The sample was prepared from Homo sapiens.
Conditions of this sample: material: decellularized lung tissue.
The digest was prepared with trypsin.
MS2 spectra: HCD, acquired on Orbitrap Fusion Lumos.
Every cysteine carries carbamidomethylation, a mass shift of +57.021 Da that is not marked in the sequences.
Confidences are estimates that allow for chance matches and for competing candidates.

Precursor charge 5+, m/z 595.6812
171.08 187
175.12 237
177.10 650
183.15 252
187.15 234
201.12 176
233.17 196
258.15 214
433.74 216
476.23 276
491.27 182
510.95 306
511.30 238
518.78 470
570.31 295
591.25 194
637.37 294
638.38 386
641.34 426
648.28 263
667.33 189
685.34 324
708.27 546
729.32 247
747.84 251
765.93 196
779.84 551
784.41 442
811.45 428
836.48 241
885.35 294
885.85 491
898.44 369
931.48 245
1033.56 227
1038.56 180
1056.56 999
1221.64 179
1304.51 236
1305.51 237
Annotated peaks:
175.12,y1 +R
729.32,y13²⁺
779.84,y14²⁺ +T
685.34,b6
784.41,b7 +V
931.48,b8 +F
747.84,y14-CH4SO²⁺
667.33,b6-H2O
First choice: HAELSFVFLTDGVTGN[Deamidated]DSLHESAHSM[Oxidation]R, 50%
Measured neutral mass: 2973.370 Da